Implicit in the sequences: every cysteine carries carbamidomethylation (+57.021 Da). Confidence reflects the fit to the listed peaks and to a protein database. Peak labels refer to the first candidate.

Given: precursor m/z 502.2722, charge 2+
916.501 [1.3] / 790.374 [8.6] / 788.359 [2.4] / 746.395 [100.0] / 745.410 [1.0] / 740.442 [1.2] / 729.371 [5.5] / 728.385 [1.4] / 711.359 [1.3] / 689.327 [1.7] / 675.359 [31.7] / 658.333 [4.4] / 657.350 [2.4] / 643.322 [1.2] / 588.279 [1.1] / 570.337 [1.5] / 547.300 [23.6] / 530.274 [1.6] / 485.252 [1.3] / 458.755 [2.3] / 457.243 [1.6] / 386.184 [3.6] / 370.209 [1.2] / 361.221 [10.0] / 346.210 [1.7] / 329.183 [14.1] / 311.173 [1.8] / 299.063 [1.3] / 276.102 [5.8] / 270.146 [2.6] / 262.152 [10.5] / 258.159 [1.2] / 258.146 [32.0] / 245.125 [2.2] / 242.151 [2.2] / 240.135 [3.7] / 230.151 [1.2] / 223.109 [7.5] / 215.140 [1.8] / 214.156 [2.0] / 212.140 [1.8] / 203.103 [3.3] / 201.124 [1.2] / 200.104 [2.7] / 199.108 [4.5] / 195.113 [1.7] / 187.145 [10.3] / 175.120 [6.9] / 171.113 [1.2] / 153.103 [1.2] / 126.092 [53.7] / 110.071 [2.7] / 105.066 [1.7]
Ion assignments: y1 +R (175.120), y2 +S (262.152), y3 +V (361.221), y4 +W (547.300), y5 +Q (675.359), y6 +A (746.395), y7 +K(ac) (916.501), y7(2+) (458.755), b2 +SK(ac) (258.146), b3 +A (329.183), b4 +Q (457.243), b5 +W (643.322), y2-NH3 (245.125), y4-NH3 (530.274), y5-H2O (657.350), y5-NH3 (658.333), y6-H2O (728.385), y6-NH3 (729.371), b2-H2O (240.135), b3-H2O (311.173), a2 (230.151), int. AQ (200.104), int. K(ac)A-CO (214.156), int. K(ac)A (242.151), int. K(ac)AQ (370.209), int. AQW (386.184), int. AQWV (485.252), Imm-K(ac)-NH3 (126.092)
Top hit: SK(ac)AQWVSR (secure)
Modifications: acetylation on K2
Elemental formula: C44H70N14O13
Theoretical neutral mass: 1002.5247 Da
Error: +5.1 ppm
Explained intensity: 82%
Cleavages seen: 7 of 7
Taxon: Saccharomyces cerevisiae
Neutral mass: 1002.530 Da
Stretches of unproven order: none

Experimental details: Species: Saccharomyces cerevisiae. The study measures how much alanine is wrongly incorporated into yeast proteins when cells express one of 57 alanine tRNAs with altered anticodons. Each strain carries a single-copy plasmid with one tRNA variant under doxycycline induction, and the proteome is analysed by LC-MS/MS to detect substitutions of the codon-specified amino acid by alanine. Conditions of this sample: material: cells; medium: medium lacking leucine and uracil. Proteins were proteolysed with trypsin. Instrument used: Orbitrap Eclipse. Fragmentation used: HCD.